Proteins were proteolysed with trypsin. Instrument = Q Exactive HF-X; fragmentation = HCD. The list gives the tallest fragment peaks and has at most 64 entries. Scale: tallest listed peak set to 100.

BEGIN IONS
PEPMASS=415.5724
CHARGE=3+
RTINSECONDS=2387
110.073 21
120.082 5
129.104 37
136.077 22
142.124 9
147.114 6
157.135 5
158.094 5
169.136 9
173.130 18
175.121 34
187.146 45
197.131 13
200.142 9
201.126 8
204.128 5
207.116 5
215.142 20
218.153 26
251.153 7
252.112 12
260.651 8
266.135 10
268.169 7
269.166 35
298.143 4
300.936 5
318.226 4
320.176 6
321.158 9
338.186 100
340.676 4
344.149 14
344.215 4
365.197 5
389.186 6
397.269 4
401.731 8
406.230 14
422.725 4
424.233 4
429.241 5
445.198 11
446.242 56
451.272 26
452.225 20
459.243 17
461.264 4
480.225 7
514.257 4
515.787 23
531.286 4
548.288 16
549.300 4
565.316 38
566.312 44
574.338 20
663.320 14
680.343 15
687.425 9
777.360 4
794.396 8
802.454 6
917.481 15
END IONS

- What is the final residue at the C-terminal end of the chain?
  R = arginine.

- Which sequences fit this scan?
  ITLDDIKPSSR - 99%

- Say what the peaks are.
  158.09 y1-NH3 | 175.12 y1 | 187.15 a2 | 197.13 b2-H2O | 215.14 b2 | 344.15 internal LDD | 344.22 y6²⁺ | 401.73 y7²⁺ | 445.20 internal TLDD | 446.24 y4 | 459.24 y8²⁺ | 515.79 y9²⁺ | 566.31 y10²⁺ | 574.34 y5 | 687.43 y6 | 802.45 y7 | 917.48 y8
Probable second peptide in the scan: SLHNLDNLYR (3+, m/z 415.56): 201.13 b2 | 338.19 b3 | 451.27 y3 | 565.32 b5 | 680.34 b6